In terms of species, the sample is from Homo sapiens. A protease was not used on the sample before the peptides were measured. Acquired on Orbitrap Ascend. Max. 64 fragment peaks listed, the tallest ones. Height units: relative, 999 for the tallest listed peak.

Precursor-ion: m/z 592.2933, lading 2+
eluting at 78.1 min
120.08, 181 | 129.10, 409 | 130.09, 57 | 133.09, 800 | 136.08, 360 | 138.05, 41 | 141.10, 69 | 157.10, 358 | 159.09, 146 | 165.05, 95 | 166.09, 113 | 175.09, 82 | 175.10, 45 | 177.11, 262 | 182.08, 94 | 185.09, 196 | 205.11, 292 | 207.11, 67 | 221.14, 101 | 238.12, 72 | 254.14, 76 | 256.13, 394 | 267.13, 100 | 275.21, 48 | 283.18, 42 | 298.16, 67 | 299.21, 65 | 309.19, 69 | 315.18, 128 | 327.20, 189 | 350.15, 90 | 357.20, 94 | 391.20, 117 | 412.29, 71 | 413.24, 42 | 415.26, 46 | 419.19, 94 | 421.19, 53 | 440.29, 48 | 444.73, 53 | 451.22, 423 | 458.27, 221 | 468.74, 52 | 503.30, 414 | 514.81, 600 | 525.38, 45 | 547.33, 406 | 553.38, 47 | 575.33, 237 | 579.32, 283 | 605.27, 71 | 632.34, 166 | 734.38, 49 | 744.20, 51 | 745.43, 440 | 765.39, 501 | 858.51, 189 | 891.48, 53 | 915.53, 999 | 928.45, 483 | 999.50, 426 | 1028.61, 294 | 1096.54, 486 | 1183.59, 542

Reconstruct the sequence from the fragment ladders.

The 2+ precursor ion, m/z 592.2933, has neutral mass 1182.572 Da.

y series, read from the C-terminus, beginning at water plus a proton (19.018):
y1 166.09: +147.07 = F
y2 267.13: +101.04 = T
y4 451.22: +184.09 = a gap consistent with P + S
y5 579.32: +128.10 = K
y6 765.39: +186.07 = W
y7 928.45: +163.06 = Y
y8 999.50: +71.05 = A
y9 1096.54: +97.04 = P
From the last y ion to the whole peptide (MH+): 87.04 = S

Reading the b ions from the N-terminus, with a proton (1.007) as the start:
b2 185.09: +184.08 = a gap consistent with P + S
b3 256.13: +71.04 = A
b4 419.19: +163.06 = Y
b5 605.27: +186.08 = W

What the steps support is SPAYWK[184.09 Da]TF; they leave the rest open.

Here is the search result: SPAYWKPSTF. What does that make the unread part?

184.09: PS, 184.085 by calculation
Peptide mass: 1182.571 Da (calculated).

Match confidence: secure
Fragment matches: 166.09 is y1, 267.13 is y2, 451.22 is y4, 579.32 is y5, 765.39 is y6, 928.45 is y7, 999.50 is y8, 1096.54 is y9, 185.09 is b2, 256.13 is b3, 419.19 is b4, 605.27 is b5, 238.12 is b3-H2O, 157.10 is a2, 391.20 is a4, 421.19 is AYW internal, 120.08 is imm(F), 136.08 is imm(Y), 159.09 is imm(W)
Probably mixed in: GVIGLLEPMKK, 2+, precursor 592.86. Ions: 275.21 is y2, 327.20 is b4, 440.29 is b5, 503.30 is y4, 553.38 is b6, 632.34 is y5, 745.43 is y6, 858.51 is y7, 915.53 is y8, 1028.61 is y9